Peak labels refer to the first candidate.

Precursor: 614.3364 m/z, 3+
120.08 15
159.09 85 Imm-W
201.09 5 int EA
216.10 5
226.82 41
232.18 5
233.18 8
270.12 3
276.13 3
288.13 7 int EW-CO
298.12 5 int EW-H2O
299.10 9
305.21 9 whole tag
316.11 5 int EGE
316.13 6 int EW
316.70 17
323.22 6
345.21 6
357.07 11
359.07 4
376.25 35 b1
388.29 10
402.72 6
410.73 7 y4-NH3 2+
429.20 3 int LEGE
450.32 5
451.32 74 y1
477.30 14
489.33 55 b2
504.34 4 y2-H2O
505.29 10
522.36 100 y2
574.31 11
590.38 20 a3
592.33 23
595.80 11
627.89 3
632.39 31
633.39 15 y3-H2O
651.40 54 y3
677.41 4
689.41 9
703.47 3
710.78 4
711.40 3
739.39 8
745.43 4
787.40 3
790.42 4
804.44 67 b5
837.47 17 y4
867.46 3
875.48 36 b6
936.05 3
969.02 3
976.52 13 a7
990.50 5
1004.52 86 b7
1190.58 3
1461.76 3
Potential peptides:
* (+304.21)-ALEGEAEWEAK(+304.21) (0.99)
Calculated monoisotopic mass: 1839.9864 Da | Precursor mass error: +0.5 ppm | Cleavages seen: 8 of 10 | Precursor neutral mass: 1839.987 Da | Order taken from the database: E3-E5

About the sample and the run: Proteins were cut into peptides with trypsin. Instrument: Orbitrap Fusion Lumos.